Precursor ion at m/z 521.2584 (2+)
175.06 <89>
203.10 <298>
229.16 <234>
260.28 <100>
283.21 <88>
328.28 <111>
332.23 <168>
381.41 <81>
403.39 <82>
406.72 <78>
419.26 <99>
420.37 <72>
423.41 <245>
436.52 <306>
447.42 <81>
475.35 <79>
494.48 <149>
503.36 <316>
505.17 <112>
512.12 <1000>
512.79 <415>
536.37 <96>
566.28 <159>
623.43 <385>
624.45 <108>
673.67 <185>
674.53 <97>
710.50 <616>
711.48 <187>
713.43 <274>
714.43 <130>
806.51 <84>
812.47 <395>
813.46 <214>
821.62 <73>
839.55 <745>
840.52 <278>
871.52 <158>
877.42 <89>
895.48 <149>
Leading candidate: SDESSIYLK
Certainty: 0.99
Theoretical neutral mass: 1040.5026 Da | Mass error: -0.3 ppm | Matched intensity: 55% | Cleavages seen: 7 of 8 | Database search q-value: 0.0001 | Stretches of unproven order: S1-D2
Peak annotations: y2 260.28, y3 423.41, y4 536.37, y5 623.43, y6 710.50, y7 839.55, b2 203.10, b3 332.23, b4 419.26, b8 895.48, y7-18 821.62, b8-18 877.42, a2 175.06, parent-18^2 512.12, y5 iso1 624.45, y6 iso1 711.48, y7 iso1 840.52

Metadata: The study's record names Bathymodiolus thermophilus and Bathymodiolus azoricus. The sample: material: gill tissue. Peptides were produced with trypsin as the protease. Fragment masses are of low resolution, good to about 0.5 m/z.